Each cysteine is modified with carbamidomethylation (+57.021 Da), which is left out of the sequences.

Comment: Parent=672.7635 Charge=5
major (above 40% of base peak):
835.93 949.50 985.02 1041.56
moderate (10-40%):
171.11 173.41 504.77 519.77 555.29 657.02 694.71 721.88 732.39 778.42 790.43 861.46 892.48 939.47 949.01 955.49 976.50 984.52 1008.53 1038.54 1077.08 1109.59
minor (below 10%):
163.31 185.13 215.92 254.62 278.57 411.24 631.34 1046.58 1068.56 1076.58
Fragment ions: 171.11: b2; 411.24: y3; 519.77: b11++; 555.29: b12++; 631.34: b14-H2O++; 949.01: y15++; 949.50: b10-H2O; 984.52: y16++; 1038.54: b11; 1076.58: y18++; 1109.59: b12
Sequence: GITFAGHPVSAAVALANLDIFERDQLLEHVR
How sure: 0.60

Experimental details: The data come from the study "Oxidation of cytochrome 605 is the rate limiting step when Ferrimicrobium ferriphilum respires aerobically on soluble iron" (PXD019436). The origin of the sample is Ferrimicrobium acidiphilum DSM 19497. The sample: strain: DSM 19497; material: cells. Digest: trypsin. The peptide ions were fragmented by HCD; the mass spectrometer was Orbitrap Fusion.